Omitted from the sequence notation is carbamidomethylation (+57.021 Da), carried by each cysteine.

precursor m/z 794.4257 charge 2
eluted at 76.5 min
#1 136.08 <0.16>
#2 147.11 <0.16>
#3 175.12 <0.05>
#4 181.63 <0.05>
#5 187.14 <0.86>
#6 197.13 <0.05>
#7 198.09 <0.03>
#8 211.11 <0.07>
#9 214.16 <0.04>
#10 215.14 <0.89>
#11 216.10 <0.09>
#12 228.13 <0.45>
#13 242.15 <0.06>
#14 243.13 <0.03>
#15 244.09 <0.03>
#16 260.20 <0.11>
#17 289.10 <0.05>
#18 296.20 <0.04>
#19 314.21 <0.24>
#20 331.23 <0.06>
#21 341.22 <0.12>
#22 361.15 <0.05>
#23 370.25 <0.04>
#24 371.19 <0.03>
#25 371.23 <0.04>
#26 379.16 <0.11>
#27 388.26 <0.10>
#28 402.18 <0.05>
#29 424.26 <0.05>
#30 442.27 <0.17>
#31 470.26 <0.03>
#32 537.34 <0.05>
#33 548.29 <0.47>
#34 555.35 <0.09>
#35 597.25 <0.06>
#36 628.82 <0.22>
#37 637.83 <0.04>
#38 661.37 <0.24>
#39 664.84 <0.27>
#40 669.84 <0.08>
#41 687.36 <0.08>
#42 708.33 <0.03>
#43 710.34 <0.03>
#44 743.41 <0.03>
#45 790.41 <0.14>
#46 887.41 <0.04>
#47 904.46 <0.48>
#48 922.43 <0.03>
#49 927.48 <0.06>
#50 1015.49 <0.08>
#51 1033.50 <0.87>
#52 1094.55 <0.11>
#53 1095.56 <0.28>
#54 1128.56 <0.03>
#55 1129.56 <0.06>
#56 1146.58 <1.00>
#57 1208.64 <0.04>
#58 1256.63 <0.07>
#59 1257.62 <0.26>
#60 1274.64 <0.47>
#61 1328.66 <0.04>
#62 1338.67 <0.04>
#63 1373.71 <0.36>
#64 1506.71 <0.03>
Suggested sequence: TIVQLENEICQIK
Probability correct: 99%
Modifications: only the fixed ones
Calculated monoisotopic mass: 1586.8338 Da
Mass error: +1.9 ppm
Intensity explained: 84%
Precursor neutral mass: 1586.837 Da
Assignments: 147.11 -> y1, 187.14 -> a2, 197.13 -> b2-H2O, 214.16 -> QL-CO internal, 215.14 -> b2, 216.10 -> EN-CO internal, 228.13 -> VQ internal, 242.15 -> QL internal, 243.13 -> LE internal, 244.09 -> EN internal, 260.20 -> y2, 289.10 -> CQ internal, 296.20 -> b3-H2O, 314.21 -> b3, 341.22 -> IVQ internal, 370.25 -> y3-H2O, 371.19 -> QLE internal, 371.23 -> y3-NH3, 388.26 -> y3, 402.18 -> ICQ internal, 424.26 -> b4-H2O, 442.27 -> b4, 470.26 -> VQLE internal, 537.34 -> b5-H2O, 548.29 -> y4, 555.35 -> b5, 628.82 -> y10-H2O 2+, 637.83 -> y10 2+, 661.37 -> y5, 687.36 -> y11 2+, 790.41 -> y6, 904.46 -> y7, 927.48 -> b8, 1015.49 -> y8-H2O, 1033.50 -> y8, 1129.56 -> y9-NH3, 1146.58 -> y9, 1256.63 -> y10-H2O, 1257.62 -> y10-NH3, 1274.64 -> y10, 1328.66 -> b11, 1373.71 -> y11

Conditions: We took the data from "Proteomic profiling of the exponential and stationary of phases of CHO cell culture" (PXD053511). Organism: Cricetulus griseus. The sample: strain: CHO-K1GS (non-antibody producing); material: cell pellet; medium: CD FortiCHO with 4 mM L-glutamine; treatment: cycloheximide before harvest; dose: 100 µg/ml for 5 min; time: 96 h (exponential phase). The protein sample was treated with trypsin for digestion. Instrument: Orbitrap Eclipse, HCD.